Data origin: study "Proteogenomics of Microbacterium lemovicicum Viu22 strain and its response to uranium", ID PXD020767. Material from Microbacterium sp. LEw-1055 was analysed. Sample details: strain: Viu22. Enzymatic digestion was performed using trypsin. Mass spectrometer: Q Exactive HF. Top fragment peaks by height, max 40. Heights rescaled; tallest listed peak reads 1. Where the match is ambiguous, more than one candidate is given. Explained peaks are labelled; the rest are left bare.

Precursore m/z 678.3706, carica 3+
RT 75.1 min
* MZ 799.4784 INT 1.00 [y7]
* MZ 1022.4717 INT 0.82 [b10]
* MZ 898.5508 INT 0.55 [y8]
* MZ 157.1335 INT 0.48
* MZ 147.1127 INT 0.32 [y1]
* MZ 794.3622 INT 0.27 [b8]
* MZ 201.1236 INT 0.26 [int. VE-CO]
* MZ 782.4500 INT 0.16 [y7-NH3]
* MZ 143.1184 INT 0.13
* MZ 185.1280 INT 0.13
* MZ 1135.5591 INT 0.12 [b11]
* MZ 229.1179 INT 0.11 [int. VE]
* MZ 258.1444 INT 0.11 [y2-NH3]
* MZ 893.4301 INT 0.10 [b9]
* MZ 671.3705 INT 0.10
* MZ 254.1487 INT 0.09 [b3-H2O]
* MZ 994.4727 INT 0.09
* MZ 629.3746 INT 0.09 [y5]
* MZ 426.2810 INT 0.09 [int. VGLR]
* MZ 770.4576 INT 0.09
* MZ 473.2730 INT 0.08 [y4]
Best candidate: GTLGINSEVEIVGLRPTQK with a sodium ion in place of a proton (+21.982 Da) (unlocalised) 40%
Neutral mass: 2032.090 Da